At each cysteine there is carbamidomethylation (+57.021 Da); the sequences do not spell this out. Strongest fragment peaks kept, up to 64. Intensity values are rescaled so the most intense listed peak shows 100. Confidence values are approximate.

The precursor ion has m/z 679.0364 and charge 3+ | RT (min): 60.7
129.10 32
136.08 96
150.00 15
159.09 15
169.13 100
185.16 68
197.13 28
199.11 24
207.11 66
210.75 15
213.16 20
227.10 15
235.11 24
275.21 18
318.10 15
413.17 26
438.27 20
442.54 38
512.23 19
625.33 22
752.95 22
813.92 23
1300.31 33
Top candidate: VLPVPEGEVLSYQWYKK, fairly confident, 90%
Error: +2.3 ppm | Cleavages seen: 4 of 16 | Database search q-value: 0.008 | Source protein: Ig-like domain-containing protein (HMPREF9195_00510, A0AA87TFS6) | Residues: 632-648
Marked peaks:
129.10 32 y1-H2O
136.08 96 imm. Y
150.00 15 unknown
159.09 15 imm. W
169.13 100 unknown
185.16 68 a2
197.13 28 unknown
199.11 24 unknown
207.11 66 unknown
210.75 15 unknown
213.16 20 b2
227.10 15 unknown
235.11 24 unknown
275.21 18 y2
318.10 15 unknown
413.17 26 int. PEGE
438.27 20 y3
442.54 38 unknown
512.23 19 int. PEGEV
625.33 22 unknown
752.95 22 unknown
813.92 23 y13 2+
1300.31 33 unknown

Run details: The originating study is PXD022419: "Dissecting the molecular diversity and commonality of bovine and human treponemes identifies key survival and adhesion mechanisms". Conditions of this sample: material: cell pellet. Peptides were produced with trypsin as the protease. Measured on Q Exactive.